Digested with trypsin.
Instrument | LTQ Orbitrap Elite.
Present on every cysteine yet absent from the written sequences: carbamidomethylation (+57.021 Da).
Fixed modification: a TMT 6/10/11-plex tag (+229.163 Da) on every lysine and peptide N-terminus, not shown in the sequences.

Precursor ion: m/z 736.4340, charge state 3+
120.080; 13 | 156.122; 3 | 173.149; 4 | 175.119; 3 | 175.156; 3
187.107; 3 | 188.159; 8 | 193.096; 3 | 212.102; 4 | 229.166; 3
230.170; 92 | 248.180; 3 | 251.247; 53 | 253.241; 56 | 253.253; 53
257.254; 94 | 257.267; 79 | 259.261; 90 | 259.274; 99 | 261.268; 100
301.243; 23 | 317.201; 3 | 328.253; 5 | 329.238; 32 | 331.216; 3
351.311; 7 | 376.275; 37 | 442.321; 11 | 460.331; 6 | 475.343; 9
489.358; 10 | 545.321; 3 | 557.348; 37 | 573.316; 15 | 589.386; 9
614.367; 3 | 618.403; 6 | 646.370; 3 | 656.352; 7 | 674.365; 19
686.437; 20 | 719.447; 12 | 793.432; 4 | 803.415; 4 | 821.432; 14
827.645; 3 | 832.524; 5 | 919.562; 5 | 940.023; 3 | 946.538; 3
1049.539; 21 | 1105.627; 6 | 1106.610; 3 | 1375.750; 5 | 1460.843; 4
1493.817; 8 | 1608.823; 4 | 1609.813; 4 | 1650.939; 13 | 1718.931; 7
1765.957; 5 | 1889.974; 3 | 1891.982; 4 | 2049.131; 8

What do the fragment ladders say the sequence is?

The precursor m/z of 736.4340 at charge 3+ translates to a neutral mass of 2206.280 Da.

From a start of water plus a proton (19.018), the y ions read from the C-terminal end:
y1 376.275: +357.257 = K(+229.16)
y2 489.358: +113.083 = L/I
y3 618.403: +129.045 = E
y4 719.447: +101.044 = T
y5 832.524: +113.077 = L/I
y6 919.562: +87.038 = S
y ion 1105.627: +186.065 = tentatively W, or A + D, or E + G, order unknown
y ion 1650.939: +545.312 = an unassigned stretch
y ion 1765.957: +115.018 = maybe D
Interval from the last y ion to the full peptide (MH+): 441.33 = tentatively L/I + V, after taking off the terminal +229.16, order unknown

b series, N-terminal residue first, counted from a proton (1.007):
b1 329.238: +328.231 = V with the terminal +229.16
b2 442.321: +113.083 = L/I
b3 557.348: +115.027 = maybe D
b4 614.367: +57.019 = G
b ion 1375.750: +761.383 = an unassigned stretch
b ion 1718.931: +343.181 = an unassigned stretch
Difference between MH+ less water and the last b ion: 470.35 = tentatively K(+229.16) + L/I, order unknown

The complement of y 1105.627 lies 488.30 from b 614.367: tentatively K(+229.16) + M, order unknown

From these steps alone: VL[115.027 Da]G[488.30 Da][186.065 Da]SLTELK. Each L may be isoleucine.

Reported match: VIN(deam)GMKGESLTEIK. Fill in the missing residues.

Gap 115.027 -> N(deam) (115.027)
Gap 488.30 -> MK(tmt) (488.298)
Gap 186.065 -> GE (186.064)
Total: 2206.285 Da calculated, 2206.280 Da from the precursor.

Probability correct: 0.99
Labelled peaks:
tag ion: 230.170
a1+: 301.243
b1+: 329.238
y1+: 376.275
b2+: 442.321
y2+: 489.358
b3+: 557.348
b4+: 614.367
y3+: 618.403
y4+: 719.447
y5+: 832.524
y6+: 919.562
y13++: 940.023
y8+: 1105.627
b9+: 1375.750
y11+: 1650.939
b12+: 1718.931
y12+: 1765.957